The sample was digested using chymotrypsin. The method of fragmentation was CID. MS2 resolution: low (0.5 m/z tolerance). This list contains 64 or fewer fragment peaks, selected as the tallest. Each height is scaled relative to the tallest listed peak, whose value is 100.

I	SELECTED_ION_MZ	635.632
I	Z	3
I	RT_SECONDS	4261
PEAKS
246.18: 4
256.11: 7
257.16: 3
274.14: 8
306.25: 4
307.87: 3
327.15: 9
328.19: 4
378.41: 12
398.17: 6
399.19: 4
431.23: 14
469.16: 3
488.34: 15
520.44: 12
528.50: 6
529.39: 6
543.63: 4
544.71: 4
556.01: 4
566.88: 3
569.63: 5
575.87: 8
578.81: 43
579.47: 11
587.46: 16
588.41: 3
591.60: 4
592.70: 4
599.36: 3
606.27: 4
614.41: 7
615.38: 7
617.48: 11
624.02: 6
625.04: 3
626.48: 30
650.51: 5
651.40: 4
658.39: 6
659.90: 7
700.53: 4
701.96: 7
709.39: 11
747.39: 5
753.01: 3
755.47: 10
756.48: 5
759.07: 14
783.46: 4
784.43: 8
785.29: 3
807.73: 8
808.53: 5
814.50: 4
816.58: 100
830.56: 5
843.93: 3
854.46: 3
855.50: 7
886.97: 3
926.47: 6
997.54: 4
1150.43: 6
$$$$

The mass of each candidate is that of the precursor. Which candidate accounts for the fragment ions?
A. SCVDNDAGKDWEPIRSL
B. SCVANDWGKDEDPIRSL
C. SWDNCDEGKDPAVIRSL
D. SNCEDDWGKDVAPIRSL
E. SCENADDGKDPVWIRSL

C

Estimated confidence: 99%
Assigned peaks: 246.18 is a2 | 256.11 is b2-H2O | 274.14 is b2 | 378.41 is y7^2+ | 488.34 is y4 | 528.50 is y10^2+ | 575.87 is b10^2+ | 587.46 is y5 | 588.41 is y5 isotope | 606.27 is b5 | 650.51 is y12^2+ | 658.39 is y6 | 659.90 is b12^2+ | 701.96 is y13^2+ | 709.39 is b13^2+ | 755.47 is y7 | 756.48 is y7 isotope | 759.07 is y14^2+ | 816.58 is y15^2+ | 843.93 is b15^2+ | 1150.43 is b10